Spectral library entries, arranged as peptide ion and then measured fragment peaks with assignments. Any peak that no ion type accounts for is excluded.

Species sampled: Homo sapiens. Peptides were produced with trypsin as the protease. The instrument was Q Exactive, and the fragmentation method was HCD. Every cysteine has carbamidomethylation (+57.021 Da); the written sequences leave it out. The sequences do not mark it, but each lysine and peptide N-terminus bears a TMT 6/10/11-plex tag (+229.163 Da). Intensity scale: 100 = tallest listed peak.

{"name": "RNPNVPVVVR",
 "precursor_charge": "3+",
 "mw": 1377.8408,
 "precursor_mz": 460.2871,
 "mz_array": [158.092,169.134,175.119,193.640,197.129,212.103,230.170,236.663,250.661,257.161,285.192,296.197,356.209,373.256,391.745,405.743,454.269,472.324,483.288,503.803,553.339,569.377,668.444,694.383,711.411,782.483,879.539],
 "intensity_array": [9.4,18.1,54.9,16.3,25.1,13.7,33.4,33.4,10.1,9.8,11.2,25.7,42.4,23.9,45.0,30.1,36.9,23.1,50.5,45.1,20.9,100.0,9.9,24.8,12.4,15.4,14.9],
 "ion": ["y1-NH3","int VP-CO","y1","b1++","int VP","int NP","cleaved tag","y4++","b2++","y2-NH3","y5++","int VPV","b4++","y3","y7++","b5++","b6++","y4","b2-NH3","b7++","b8++","y5","y6","b4-NH3","b4","y7","y8"]}
How sure: 0.99

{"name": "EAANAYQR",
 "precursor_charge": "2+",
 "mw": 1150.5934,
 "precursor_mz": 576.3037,
 "mz_array": [136.076,158.092,175.119,230.170,257.124,286.152,331.218,359.213,430.250,501.286,615.330,658.373,686.367,722.357,793.396,821.435,849.428],
 "intensity_array": [59.0,17.3,72.5,66.1,11.1,20.7,13.2,29.8,23.1,34.6,100.0,24.5,84.9,15.2,47.6,16.5,22.7],
 "ion": ["Imm-Y","y1-NH3","y1","cleaved tag","int AAN","y2-NH3","a1","b1","b2","b3","b4","a5","b5","y6","y7","a6","b6"]}
How sure: 0.99

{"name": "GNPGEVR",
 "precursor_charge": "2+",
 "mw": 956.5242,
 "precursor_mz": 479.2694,
 "mz_array": [155.081,157.108,158.092,175.119,230.170,257.161,274.187,284.124,287.191,373.239,383.191,401.234,470.756,540.277,555.310,557.304,656.356,684.350],
 "intensity_array": [3.2,2.7,16.6,50.6,100.0,6.6,62.6,12.4,13.8,12.6,4.2,43.8,4.1,6.6,24.6,16.3,32.2,55.0],
 "ion": ["int PG","y1-H2O","y1-NH3","y1","cleaved tag","y2-NH3","y2","int PGE","b1","a2","int PGEV","b2","p-NH3++","y5-NH3","b4","y5","a5","b5"]}
How sure: 0.95